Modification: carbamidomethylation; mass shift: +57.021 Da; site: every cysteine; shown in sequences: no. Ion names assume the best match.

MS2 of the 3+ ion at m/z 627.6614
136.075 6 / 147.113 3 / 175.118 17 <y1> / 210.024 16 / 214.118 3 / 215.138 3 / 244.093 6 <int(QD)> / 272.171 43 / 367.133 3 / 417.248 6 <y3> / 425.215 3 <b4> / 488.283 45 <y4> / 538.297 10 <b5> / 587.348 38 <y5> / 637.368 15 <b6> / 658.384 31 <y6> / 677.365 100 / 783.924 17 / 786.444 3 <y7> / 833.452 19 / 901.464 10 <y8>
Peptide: SSLHLVSAGQDQAVALER
Estimated confidence: 90%
PTMs: none
Elemental formula: C79H133N25O28
Calculated monoisotopic mass: 1879.9752 Da
Error: -6.8 ppm
Intensity explained: 46%
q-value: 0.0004
Taxon: Pseudomonas putida

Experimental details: Species sampled: Pseudomonas putida KT2440. Sample details: strain: PaW85 (KT2440 isogenic); material: whole cells; genotype: wild type; medium: M9 glucose + casamino acids; time: mid-log phase. Enzyme: trypsin. The mass spectrometer used for acquisition was LTQ Orbitrap XL.